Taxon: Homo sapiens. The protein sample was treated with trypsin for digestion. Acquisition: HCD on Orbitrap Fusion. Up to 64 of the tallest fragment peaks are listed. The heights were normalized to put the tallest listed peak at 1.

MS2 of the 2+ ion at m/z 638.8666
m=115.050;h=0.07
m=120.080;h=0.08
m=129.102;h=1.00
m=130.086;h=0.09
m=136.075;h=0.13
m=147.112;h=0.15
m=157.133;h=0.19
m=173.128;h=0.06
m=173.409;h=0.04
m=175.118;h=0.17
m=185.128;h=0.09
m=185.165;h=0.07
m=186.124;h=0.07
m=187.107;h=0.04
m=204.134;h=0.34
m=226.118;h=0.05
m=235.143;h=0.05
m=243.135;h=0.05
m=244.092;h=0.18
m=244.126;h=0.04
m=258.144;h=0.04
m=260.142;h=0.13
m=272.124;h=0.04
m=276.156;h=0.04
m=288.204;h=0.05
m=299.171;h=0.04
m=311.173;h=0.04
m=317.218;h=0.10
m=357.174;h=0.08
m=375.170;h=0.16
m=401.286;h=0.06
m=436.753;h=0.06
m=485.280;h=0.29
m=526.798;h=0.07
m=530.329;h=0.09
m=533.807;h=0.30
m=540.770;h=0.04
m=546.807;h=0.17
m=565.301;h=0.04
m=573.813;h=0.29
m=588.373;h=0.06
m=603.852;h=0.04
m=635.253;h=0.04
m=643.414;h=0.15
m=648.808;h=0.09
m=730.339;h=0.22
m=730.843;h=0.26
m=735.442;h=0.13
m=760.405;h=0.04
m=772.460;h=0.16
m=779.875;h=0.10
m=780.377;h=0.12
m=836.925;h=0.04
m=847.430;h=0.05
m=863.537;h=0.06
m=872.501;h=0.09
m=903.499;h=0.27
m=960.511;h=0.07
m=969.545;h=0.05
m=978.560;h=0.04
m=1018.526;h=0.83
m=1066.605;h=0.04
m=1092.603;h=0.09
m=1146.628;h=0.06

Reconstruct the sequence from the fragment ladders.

Given a precursor m/z of 638.8666 and a charge of 2+, the neutral mass equals 1275.719 Da.

Start at 19.018 (water plus a proton) and follow the y series from the C-terminus:
y1 147.112: +128.094 = K
y2 204.134: +57.022 = G
y3 317.218: +113.084 = L/I
y 588.373: +271.155 = residues left unassigned
y 735.442: +147.069 = F
y 863.537: +128.095 = K
y 978.560: +115.023 = D
y 1092.603: +114.043 = N
Final y -> MH+: 184.12 = a gap, perhaps A + L/I

From the N-terminus, the b series, with one proton (1.007) as its origin:
b2 185.128: +184.121 = a gap, perhaps A + L/I
b3 299.171: +114.043 = N
b 760.405: +461.234 = residues left unassigned
b 847.430: +87.025 = S
b 960.511: +113.081 = L/I
Whole peptide (MH+, less water) minus the last b ion: 298.20 = residues left unassigned

Joining the ladders at b 760.405 and y 588.373: 71.04 = A

What the steps support is {184.121}NDKFASLLGK; they leave the rest open. L stands for leucine or isoleucine, which have the same mass.

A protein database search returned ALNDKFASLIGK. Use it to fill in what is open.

184.121: AL, 184.121 by calculation
Total: 1275.719 Da calculated, 1275.719 Da from the precursor.

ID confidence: 0.99
Peak labels: [(129.102, "y(1)-H2O"), (204.134, "y(2)"), (157.133, "a(2)"), (546.807, "y(10)²⁺"), (147.112, "y(1)"), (735.442, "y(7)"), (317.218, "y(3)"), (185.128, "b(2)"), (1092.603, "y(10)"), (130.086, "y(1)-NH3"), (120.080, "immonium F"), (960.511, "b(9)"), (186.124, "y(2)-H2O"), (863.537, "y(8)"), (588.373, "y(6)"), (847.430, "b(8)"), (187.107, "y(2)-NH3"), (978.560, "y(9)"), (760.405, "b(7)"), (299.171, "b(3)")]